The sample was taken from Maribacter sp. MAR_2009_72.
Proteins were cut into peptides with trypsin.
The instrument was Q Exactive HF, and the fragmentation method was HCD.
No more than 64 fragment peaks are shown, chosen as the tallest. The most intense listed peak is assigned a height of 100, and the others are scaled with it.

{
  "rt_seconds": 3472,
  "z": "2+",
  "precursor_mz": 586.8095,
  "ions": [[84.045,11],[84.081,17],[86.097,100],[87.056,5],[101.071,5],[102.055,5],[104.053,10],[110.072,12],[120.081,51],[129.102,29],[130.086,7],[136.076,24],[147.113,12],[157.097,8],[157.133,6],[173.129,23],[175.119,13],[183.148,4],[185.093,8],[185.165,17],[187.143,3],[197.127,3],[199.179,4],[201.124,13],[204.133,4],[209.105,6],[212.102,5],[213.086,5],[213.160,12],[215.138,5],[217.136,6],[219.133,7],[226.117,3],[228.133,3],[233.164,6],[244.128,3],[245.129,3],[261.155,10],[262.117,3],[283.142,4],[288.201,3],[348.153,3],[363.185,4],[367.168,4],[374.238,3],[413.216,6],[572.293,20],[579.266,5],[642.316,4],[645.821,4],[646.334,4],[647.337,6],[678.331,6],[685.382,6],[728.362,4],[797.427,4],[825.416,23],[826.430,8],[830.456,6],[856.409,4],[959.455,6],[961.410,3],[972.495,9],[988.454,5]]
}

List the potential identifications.
SIFPNYLYR (95%)

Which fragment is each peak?
86.097 -> Imm-L/I, 87.056 -> Imm-N, 120.081 -> Imm-F, 136.076 -> Imm-Y, 173.129 -> a2, 175.119 -> y1, 201.124 -> b2, 212.102 -> internal-PN, 245.129 -> internal-FP, 413.216 -> y6(2+), 825.416 -> y6, 972.495 -> y7

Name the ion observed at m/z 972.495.
m/z 972.495: y7, the last 7 residues (FPNYLYR), charge 1+.

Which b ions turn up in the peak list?
b2.

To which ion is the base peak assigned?
Assignment for m/z 86.097: Imm-L/I, i.e. the immonium ion of leucine or isoleucine.

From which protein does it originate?
DnaJ domain-containing protein (SAMN05192545_1403, A0ABY0UCG5, Maribacter dokdonensis), residues 131 to 139; the same sequence is also encoded elsewhere (other genes: 1).